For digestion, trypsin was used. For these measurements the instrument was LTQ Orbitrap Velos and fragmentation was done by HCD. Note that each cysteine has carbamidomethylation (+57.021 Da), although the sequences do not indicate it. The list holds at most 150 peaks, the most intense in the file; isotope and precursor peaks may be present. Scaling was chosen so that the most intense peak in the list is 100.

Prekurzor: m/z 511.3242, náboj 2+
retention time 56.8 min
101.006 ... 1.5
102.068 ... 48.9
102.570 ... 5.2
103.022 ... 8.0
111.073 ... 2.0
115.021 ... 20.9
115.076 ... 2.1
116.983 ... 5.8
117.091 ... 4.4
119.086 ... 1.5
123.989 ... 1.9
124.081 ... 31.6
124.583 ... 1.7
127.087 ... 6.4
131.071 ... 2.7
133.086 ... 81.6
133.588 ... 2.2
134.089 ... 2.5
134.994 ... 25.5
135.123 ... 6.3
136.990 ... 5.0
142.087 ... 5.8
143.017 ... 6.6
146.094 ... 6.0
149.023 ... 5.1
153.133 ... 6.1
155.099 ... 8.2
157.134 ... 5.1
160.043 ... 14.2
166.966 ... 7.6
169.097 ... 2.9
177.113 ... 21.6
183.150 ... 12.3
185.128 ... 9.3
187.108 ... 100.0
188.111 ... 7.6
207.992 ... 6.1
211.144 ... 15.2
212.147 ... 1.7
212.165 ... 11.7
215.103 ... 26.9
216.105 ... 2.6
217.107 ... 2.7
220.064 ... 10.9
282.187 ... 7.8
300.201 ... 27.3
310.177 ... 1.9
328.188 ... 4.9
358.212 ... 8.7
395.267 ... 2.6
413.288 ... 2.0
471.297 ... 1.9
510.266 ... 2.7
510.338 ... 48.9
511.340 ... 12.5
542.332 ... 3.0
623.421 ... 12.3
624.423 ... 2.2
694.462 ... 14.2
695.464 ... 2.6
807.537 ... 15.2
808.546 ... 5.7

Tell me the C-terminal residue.
K = lysine.

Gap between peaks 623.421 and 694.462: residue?
The match is alanine (A): gap 71.041, residue mass 71.037.

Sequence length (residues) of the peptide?
Number of residues: 9.

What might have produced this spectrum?
DVLALPIFK[Label:13C(6)] [0.99]

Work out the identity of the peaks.
a2 at 187.108, y2 at 300.201, b2 at 215.103, y7 at 807.537, y6 at 694.462, y5 at 623.421, internal PIF at 358.212, a2 isotope at 188.111, y1-H2O at 135.123, y1 at 153.133, y7 isotope at 808.546, b3 at 328.188, y6 isotope at 695.464, b2 isotope at 216.105, internal LALP at 395.267, y5 isotope at 624.423, y3 at 413.288, internal LPIF at 471.297, b3-H2O at 310.177

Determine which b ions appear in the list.
b2 and b3.